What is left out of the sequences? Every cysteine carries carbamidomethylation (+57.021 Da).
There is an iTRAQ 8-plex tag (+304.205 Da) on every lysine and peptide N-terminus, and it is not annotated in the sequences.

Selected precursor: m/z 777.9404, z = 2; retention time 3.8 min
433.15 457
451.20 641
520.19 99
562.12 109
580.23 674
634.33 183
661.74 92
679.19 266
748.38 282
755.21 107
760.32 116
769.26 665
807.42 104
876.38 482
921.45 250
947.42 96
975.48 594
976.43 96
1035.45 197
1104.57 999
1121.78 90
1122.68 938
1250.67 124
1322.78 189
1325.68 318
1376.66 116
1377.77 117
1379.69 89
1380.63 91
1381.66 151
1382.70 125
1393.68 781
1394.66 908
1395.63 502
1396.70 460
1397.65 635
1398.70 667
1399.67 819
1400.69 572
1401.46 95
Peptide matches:
1. QSNNQVEK (almost certain, 99%)
Theoretical neutral mass: 1553.8623 Da | Precursor error: +2.5 ppm | Intensity explained: 50% | Protein match: Protein transport protein SSS1 (SSS1, P35179) | Residues: 13-20 | Protein's organism: Saccharomyces cerevisiae
Fragment assignments:
- 433.15: b1
- 451.20: y1
- 520.19: b2
- 562.12: y7^2 or y2-H2O
- 580.23: y2
- 634.33: b3
- 679.19: y3
- 748.38: b4
- 769.26: prec-H2O^2
- 807.42: y4
- 876.38: b5
- 921.45: y5
- 947.42: a6
- 975.48: b6
- 976.43: b6 isotope
- 1035.45: y6
- 1104.57: b7
- 1122.68: y7

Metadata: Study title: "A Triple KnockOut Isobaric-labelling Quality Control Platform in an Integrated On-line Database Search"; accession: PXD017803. Taxon: Saccharomyces cerevisiae. Digestion enzyme: trypsin. Method used for fragmentation: CID. The fragment scans are low resolution (about ±0.5 m/z).